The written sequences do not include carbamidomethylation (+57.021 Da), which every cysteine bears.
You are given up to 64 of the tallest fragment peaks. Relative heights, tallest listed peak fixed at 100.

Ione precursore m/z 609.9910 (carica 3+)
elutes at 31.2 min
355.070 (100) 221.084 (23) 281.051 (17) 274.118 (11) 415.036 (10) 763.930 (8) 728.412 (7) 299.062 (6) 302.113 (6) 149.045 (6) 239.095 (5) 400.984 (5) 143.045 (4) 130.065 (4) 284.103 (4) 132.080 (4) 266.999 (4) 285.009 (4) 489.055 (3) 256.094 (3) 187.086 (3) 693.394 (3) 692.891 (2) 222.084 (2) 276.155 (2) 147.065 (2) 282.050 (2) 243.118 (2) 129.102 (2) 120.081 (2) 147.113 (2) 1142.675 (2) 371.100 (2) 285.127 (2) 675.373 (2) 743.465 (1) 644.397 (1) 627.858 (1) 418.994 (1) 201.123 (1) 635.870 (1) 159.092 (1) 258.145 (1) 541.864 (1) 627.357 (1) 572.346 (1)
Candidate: DWAANQGVDKVLAALEK - 99%
Mods: none | Formula: C81H130N22O26 | Precursor error: -0.8 ppm | Share of listed intensity explained: 21% | Bond coverage: 9 of 16 | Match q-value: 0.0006 | Neutral mass: 1826.951 Da
Annotation: 129.10 y(1)-H2O | 147.11 y(1) | 159.09 immonium W | 258.15 y(2)-H2O | 274.12 a(2) | 276.16 y(2) | 284.10 b(2)-H2O | 302.11 b(2) | 627.36 y(12)-NH3^2 | 627.86 y(12)-NH3^2 iso1 | 635.87 y(12)^2 | 644.40 y(6) | 692.89 y(13)^2 | 693.39 y(13)^2 iso1 | 728.41 y(14)^2 | 743.47 y(7) | 763.93 y(15)^2 | 1142.68 y(11)

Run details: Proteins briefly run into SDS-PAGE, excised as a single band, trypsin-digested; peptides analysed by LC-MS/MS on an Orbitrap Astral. Recorded for this sample: material: biological traces on historical clothing; extract: SDS-PAGE single band, trypsin digest. Proteins were proteolysed with trypsin. Acquisition instrument: Orbitrap Astral.